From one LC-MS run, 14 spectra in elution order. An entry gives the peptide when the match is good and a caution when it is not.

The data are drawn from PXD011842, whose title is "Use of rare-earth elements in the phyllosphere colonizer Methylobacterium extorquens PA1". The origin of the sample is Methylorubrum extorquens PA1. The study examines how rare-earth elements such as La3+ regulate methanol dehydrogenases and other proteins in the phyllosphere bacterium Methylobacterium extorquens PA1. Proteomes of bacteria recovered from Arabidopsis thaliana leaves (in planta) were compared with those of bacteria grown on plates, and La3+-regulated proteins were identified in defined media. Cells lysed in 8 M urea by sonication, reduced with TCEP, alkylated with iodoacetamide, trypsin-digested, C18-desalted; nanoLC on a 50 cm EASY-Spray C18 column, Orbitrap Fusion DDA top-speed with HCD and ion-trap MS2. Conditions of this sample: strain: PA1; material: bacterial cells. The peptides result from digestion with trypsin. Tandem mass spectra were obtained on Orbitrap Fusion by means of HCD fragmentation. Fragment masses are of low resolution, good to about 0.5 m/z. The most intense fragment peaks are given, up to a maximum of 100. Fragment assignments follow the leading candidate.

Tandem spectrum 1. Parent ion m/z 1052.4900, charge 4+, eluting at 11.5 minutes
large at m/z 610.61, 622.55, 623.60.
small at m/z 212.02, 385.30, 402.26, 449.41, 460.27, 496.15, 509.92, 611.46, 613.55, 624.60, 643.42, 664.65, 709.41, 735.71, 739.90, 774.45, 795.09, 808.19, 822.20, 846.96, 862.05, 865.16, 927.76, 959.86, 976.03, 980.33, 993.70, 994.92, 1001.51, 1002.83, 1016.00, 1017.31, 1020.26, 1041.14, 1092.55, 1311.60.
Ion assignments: none
Proposed sequence: no reliable match

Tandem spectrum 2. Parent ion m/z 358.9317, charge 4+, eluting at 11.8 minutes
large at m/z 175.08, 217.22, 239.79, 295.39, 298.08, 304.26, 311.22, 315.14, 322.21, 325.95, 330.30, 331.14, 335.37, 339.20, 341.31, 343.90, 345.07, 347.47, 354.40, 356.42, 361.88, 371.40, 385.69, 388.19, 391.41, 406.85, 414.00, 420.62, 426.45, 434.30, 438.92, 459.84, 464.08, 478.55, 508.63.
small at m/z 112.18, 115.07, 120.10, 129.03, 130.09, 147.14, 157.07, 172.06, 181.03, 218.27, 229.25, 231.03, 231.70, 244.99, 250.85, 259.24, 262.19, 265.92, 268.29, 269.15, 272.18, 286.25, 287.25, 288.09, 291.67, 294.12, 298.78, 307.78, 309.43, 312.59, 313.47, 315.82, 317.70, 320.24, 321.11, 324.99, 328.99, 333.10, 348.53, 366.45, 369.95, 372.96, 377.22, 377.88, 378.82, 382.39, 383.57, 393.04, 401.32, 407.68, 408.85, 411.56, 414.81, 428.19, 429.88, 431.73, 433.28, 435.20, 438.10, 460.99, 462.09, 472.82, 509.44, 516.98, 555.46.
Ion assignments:
175.08,y1 +R
239.79,y3 2+ +FR
361.88,y5 2+ +DE
345.07,y8 3+ +PGR
244.99,b2 +DE
356.42,b6 2+
120.10,Imm-F
Proposed sequence: DERPGRDEFRR - high
PTMs: none
Calculated monoisotopic mass: 1431.6967 Da
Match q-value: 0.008
From protein: Pseudouridine synthase (KEC54_21785, A0AAX3WC06)

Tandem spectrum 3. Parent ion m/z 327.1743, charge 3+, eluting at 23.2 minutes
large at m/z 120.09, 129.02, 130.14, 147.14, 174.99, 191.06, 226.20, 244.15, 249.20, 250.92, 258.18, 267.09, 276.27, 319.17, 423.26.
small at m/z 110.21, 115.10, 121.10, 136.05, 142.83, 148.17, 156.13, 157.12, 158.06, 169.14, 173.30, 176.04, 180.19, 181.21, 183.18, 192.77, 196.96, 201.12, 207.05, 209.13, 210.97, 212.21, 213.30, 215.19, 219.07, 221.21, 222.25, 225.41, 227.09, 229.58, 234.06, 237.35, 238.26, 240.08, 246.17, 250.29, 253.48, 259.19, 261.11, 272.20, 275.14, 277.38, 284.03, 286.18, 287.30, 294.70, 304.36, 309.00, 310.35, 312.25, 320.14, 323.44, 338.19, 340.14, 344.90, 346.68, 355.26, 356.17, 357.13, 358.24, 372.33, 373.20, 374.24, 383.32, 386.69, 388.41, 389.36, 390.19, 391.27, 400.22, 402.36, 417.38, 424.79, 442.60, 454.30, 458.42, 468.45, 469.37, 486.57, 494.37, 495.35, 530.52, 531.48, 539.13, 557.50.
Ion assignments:
147.14,y1 +K
276.27,y2 +E
423.26,y3 +F
244.15,b2 +KD
373.20,b3 +E
258.18,y2-H2O
226.20,b2-H2O
120.09,Imm-F
Proposed sequence: KDEIAFEK - moderate

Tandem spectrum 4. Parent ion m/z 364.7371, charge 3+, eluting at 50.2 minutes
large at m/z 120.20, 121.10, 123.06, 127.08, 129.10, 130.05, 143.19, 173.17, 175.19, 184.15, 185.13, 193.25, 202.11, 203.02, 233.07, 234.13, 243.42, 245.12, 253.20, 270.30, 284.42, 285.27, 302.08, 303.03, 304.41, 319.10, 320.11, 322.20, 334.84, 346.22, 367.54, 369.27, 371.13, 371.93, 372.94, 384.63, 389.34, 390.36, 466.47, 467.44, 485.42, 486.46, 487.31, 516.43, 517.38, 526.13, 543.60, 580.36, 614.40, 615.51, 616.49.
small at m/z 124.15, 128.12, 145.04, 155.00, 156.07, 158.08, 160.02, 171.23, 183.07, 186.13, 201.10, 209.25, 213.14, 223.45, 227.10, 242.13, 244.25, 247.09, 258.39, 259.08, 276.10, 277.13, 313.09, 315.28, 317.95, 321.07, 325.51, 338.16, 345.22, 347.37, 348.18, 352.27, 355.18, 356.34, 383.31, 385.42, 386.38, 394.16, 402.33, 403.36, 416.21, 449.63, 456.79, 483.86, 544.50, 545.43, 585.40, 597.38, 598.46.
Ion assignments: none
Proposed sequence: unknown

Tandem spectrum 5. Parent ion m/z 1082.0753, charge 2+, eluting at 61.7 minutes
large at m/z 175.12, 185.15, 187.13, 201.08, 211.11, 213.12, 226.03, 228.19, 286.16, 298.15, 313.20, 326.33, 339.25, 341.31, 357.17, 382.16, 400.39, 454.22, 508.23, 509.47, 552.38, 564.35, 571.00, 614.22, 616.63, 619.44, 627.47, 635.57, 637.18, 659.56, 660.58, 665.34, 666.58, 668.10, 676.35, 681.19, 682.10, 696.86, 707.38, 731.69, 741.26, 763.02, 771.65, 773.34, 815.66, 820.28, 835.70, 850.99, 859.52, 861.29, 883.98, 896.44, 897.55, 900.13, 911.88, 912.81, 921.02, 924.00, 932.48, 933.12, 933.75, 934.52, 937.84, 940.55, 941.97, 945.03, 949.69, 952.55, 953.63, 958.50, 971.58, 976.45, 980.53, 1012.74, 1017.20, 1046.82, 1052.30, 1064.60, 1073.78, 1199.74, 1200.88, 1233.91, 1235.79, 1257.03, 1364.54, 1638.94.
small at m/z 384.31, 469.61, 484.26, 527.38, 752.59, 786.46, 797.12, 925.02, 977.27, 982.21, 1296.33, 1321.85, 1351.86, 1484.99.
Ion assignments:
175.12,y1 +R
627.47,y7
1199.74,y13
1638.94,y18
883.98,y20 2+ +GA
932.48,y21 2+ +P
976.45,y22 2+ +S
213.12,b2 +VL
454.22,b5 +SPG
228.19,y2-H2O
286.16,y3-NH3
896.44,y10-H2O
564.35,b7-H2O
185.15,a2
897.55,y10-H2O isotope
1200.88,y13 isotope
Proposed sequence: VLSPGAGPDAVSTPVSTGPGIGAR - high
PTMs: none
Calculated monoisotopic mass: 2162.1331 Da
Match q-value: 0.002
From protein: Uncharacterized protein (TK0001_0115, A0A2N9AH90)

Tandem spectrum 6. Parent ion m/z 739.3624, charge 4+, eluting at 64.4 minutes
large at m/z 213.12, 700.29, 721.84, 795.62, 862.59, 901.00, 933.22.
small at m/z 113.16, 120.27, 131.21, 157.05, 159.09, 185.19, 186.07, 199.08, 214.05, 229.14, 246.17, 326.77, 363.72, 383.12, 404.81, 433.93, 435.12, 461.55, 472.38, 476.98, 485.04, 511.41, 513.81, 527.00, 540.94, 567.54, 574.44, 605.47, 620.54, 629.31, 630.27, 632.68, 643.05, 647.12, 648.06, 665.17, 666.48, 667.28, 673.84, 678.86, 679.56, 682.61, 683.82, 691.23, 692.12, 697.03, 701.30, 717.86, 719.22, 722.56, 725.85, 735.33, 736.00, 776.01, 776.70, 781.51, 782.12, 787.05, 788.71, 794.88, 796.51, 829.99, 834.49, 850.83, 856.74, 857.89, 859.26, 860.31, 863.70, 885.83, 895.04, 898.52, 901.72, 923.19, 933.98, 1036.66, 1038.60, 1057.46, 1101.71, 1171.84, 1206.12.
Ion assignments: none
Proposed sequence: not identified

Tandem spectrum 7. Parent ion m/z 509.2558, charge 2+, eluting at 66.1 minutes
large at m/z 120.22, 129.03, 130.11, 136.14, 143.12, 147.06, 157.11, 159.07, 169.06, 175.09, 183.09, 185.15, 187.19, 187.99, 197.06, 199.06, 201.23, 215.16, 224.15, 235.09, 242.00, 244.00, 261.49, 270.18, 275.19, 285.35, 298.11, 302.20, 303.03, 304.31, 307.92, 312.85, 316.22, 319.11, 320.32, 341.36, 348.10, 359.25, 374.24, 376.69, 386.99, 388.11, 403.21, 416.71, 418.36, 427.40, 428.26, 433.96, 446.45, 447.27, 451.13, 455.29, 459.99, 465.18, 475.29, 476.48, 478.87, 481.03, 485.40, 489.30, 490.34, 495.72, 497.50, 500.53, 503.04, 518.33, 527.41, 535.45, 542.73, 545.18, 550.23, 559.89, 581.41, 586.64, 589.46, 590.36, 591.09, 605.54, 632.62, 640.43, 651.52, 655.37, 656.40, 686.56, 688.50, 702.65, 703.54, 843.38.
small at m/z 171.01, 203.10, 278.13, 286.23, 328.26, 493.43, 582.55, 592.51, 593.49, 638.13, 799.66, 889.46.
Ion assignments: none
Proposed sequence: none found

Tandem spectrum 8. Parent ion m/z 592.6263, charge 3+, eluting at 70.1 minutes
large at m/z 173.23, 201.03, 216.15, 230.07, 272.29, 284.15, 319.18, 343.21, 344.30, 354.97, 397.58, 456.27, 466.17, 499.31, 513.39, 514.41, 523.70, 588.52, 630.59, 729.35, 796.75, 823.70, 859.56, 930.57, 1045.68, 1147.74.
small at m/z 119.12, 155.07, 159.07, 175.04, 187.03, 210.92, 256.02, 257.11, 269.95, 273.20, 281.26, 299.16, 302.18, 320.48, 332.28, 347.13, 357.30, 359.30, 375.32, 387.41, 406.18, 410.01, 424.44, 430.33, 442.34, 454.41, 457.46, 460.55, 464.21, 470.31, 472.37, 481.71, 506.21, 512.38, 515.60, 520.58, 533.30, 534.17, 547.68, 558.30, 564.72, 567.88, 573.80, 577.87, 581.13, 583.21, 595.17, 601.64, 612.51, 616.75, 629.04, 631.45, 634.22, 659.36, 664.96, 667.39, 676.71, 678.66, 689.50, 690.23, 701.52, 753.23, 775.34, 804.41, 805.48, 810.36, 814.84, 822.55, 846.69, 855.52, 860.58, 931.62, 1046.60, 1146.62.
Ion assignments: none
Proposed sequence: unassigned

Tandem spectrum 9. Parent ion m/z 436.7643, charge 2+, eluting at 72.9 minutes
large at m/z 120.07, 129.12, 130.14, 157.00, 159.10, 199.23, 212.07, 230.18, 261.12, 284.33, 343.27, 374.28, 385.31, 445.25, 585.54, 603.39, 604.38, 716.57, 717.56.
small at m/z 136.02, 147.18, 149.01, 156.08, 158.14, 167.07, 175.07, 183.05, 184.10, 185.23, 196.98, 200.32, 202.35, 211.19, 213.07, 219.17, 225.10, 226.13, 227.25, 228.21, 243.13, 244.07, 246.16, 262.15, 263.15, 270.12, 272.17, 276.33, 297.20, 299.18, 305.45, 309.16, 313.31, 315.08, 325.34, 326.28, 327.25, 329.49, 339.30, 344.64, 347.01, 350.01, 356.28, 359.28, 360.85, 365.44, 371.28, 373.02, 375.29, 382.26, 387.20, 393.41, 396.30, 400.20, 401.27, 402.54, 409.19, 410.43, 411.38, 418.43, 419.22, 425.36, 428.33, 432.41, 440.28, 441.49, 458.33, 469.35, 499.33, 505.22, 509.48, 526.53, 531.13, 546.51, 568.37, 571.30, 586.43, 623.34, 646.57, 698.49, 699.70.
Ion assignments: none
Proposed sequence: no confident match

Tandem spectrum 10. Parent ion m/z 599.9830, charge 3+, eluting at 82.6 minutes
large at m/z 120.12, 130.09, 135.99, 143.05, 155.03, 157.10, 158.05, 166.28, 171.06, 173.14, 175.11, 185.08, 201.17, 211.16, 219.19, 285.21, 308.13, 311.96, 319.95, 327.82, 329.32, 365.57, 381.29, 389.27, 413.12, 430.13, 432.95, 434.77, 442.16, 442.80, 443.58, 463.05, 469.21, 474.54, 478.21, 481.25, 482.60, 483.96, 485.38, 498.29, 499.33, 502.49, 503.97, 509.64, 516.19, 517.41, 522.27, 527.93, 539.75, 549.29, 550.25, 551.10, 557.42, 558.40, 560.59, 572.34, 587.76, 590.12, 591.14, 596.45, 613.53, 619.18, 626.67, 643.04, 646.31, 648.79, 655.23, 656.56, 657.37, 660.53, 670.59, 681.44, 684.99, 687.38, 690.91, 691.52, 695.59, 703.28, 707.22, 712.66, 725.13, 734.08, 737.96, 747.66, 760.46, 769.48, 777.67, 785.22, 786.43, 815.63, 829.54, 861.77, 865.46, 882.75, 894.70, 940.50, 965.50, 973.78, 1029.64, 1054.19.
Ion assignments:
175.11,y1 +R
329.32,y3 +PG
557.42,y5 +DL
656.56,y6 +V
769.48,y7 +L
973.78,y9 +GF
211.16,b4 2+
549.29,b5 +Q
1029.64,b9
442.16,b8 2+ or y4
120.12,Imm-F
135.99,Imm-Y
550.25,b5 isotope
558.40,y5 isotope
657.37,y6 isotope
Proposed sequence: HEPGQYLGFLVDLPGR - high
PTMs: none
Calculated monoisotopic mass: 1796.9210 Da
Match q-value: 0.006

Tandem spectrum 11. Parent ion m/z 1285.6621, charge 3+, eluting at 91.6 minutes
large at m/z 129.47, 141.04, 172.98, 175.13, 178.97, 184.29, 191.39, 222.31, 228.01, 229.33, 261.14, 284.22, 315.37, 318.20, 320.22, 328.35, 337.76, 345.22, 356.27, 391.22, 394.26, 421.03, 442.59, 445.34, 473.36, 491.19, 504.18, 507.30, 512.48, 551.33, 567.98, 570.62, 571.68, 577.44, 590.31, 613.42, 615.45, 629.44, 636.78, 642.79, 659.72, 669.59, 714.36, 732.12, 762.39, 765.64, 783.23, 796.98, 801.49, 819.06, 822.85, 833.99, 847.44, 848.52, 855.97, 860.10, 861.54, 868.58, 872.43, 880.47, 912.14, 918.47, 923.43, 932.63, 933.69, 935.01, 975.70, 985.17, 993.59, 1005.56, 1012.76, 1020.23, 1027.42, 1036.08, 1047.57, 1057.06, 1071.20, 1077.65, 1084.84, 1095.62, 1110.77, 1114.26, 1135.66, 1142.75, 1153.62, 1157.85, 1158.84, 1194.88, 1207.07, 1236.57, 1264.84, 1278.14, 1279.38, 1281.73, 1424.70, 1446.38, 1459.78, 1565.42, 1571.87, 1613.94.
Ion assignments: none
Proposed sequence: not identified

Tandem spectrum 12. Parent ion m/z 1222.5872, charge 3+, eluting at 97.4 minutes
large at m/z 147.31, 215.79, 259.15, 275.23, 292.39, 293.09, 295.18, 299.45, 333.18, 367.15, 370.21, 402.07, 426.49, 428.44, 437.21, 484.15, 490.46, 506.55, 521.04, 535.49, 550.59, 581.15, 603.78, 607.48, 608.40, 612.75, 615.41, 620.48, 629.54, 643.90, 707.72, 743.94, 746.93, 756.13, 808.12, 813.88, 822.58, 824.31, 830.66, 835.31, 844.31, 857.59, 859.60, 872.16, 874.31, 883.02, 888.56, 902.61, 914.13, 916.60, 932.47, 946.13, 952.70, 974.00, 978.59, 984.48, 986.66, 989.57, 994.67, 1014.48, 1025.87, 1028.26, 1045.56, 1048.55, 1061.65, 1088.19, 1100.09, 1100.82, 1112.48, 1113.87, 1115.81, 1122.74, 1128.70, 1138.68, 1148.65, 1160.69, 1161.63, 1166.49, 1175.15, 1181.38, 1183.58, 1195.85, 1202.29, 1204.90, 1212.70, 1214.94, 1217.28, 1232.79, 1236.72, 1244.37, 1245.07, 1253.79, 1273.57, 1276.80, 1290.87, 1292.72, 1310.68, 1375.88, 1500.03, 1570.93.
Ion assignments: none
Proposed sequence: no confident match

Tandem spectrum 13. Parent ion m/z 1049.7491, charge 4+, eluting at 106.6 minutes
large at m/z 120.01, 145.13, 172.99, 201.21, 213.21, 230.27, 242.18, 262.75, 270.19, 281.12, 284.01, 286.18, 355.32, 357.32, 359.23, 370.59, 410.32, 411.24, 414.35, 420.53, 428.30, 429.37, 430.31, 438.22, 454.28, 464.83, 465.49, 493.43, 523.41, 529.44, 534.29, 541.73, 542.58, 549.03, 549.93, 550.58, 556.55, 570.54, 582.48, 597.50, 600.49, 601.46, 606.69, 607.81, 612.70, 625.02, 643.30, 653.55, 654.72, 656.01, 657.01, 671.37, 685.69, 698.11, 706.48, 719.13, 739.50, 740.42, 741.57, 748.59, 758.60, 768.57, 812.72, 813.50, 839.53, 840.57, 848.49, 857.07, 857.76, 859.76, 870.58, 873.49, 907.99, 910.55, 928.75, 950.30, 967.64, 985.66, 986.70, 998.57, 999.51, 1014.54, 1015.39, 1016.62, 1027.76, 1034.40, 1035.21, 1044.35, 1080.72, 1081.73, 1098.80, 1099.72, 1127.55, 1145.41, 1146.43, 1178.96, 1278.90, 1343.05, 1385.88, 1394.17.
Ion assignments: none
Proposed sequence: unassigned

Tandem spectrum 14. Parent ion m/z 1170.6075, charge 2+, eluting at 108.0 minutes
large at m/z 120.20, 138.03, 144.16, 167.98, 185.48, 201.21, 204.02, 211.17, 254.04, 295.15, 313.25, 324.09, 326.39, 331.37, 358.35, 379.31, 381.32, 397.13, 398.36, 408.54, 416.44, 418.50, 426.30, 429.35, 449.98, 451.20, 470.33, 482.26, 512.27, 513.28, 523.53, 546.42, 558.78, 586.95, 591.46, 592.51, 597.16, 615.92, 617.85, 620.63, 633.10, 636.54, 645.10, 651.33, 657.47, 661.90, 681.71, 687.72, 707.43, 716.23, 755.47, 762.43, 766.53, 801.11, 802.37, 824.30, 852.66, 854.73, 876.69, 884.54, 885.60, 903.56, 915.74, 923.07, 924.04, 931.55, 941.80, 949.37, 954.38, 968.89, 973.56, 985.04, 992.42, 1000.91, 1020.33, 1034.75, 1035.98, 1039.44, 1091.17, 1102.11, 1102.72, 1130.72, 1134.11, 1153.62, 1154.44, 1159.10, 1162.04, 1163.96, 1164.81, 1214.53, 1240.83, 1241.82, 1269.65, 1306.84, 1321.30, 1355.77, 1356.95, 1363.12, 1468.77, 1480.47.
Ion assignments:
379.31,y3 +GFR
591.46,y5 +PD
884.54,y8 +PPV
941.80,y9 +G
1240.83,y12 +PMA
1355.77,y13 +D
1468.77,y14 +L
949.37,y18 2+
331.37,b4
313.25,b4-H2O
426.30,b5-H2O
523.53,b6-H2O
636.54,b7-H2O
1162.04,prec-H2O 2+
120.20,Imm-F
592.51,y5 isotope
885.60,y8 isotope
1241.82,y12 isotope
1356.95,y13 isotope
Proposed sequence: SVGSLPLFALDPMAGPPVPDGFR - high
PTMs: none
Calculated monoisotopic mass: 2339.1984 Da
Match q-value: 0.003
From protein: GSCFA domain protein (Mchl_2879, B7KQF4)